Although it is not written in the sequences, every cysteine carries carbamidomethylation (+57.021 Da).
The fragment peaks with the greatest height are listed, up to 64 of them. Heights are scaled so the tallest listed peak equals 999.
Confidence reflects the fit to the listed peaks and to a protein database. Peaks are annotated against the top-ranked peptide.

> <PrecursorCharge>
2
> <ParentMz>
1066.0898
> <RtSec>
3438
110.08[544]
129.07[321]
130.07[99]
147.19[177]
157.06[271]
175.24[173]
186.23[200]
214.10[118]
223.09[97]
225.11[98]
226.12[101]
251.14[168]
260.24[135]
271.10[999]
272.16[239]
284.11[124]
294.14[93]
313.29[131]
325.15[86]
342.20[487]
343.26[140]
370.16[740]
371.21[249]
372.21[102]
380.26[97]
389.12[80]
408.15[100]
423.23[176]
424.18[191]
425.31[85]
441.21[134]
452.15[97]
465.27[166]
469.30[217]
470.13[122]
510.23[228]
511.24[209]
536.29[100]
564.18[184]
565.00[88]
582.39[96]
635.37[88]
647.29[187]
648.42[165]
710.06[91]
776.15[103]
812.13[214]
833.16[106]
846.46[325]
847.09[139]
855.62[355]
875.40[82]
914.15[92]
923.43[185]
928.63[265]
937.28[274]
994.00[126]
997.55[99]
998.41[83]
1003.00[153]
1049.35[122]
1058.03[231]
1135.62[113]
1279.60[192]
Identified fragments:
147.19	y1
260.24	y2
423.23	y3
510.23	y4
647.29	y5
157.06	b2
271.10	b3
370.16	b4
469.30	b5
582.39	b6
997.55	b10
452.15	b5-NH3
129.07	a2
342.20	a4
441.21	a5
110.08	imm. H
371.21	b4 isotope
Likeliest peptide: GVNVVLTTGRPYAGVHSYLK - 0.99
PTMs: none
Monoisotopic mass: 2130.1586 Da
Matched intensity: 43%
Bond coverage: 11 of 19
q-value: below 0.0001
Neutral mass: 2130.165 Da

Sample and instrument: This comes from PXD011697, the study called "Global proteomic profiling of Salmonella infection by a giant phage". Sample species: Salmonella phage SPN3US. The enzyme used for digestion was trypsin. Measurements were performed with Orbitrap Fusion Lumos as the instrument. Low-resolution MS/MS; allow 0.5 m/z on fragment masses.